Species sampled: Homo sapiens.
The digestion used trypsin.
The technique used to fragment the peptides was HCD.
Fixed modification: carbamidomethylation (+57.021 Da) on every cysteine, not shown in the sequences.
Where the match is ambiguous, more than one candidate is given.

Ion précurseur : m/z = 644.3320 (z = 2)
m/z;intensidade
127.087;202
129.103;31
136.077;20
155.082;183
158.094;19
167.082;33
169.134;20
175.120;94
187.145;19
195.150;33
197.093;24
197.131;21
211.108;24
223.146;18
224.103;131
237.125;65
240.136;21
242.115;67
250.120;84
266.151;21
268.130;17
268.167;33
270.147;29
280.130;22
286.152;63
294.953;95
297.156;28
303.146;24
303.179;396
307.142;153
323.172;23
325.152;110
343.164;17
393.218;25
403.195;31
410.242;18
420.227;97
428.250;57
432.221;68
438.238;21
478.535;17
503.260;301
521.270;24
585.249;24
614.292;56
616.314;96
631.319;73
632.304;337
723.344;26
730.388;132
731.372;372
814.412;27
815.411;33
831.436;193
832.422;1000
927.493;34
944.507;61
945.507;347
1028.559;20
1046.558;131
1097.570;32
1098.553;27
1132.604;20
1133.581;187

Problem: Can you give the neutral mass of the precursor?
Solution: Using (m/z − 1.00728) × 2, the mass is 1286.649 Da.

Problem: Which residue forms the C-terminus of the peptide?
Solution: R (arginine).

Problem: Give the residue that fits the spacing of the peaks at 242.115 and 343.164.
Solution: Subtraction gives 101.049, which matches the residue mass of threonine (T) (101.048).

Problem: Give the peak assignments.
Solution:
832.422 → y7
303.179 → y2
731.372 → y6
945.507 → y8
632.304 → y5
503.260 → y4
127.087 → a2
1133.581 → y10
155.082 → b2
224.103 → b3-18
1046.558 → y9
325.152 → b4-18
175.120 → y1
432.221 → y3
242.115 → b3
286.152 → y2-17
614.292 → y5-18
927.493 → y8-18
814.412 → y7-18
438.238 → b5-18
158.094 → y1-17
343.164 → b4

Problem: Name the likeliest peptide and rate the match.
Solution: GPSTLTVQ(+0.98)AEQR
Confidence in the match: 0.99

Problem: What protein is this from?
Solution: Transmembrane protein 200A (TMEM200A, Q86VY9), residues 403 to 414.

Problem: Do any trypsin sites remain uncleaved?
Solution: It has none.